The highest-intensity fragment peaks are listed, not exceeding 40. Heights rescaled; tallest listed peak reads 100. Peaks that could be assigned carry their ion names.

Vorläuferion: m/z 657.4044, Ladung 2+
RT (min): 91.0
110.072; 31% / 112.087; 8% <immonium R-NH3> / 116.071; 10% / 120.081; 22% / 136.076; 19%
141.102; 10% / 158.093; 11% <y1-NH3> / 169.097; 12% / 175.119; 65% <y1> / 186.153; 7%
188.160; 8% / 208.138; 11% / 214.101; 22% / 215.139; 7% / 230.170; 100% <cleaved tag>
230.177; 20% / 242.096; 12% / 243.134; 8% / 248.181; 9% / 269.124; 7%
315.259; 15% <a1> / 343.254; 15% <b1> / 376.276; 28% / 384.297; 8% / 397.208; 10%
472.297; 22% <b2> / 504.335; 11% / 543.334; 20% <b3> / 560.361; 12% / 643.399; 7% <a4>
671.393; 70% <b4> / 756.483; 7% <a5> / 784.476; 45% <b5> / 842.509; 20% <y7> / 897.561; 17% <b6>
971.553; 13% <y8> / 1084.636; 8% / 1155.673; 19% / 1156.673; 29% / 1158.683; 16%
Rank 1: [+229.1629]-LEAQLLLER - 0.99
Explained intensity: 55% | Protein: Signal-transducing adaptor protein 2 (STAP2, Q9UGK3) | Protein positions: 160-168 | Protein's organism: Homo sapiens | Residues the ladder does not order: L7-E8

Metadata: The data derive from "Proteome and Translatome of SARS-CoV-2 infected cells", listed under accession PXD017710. Origin (species): Homo sapiens. The sample: run type: fraction series; material: cells; fraction: 4. The proteins had been digested by trypsin. Acquired on Q Exactive HF with HCD.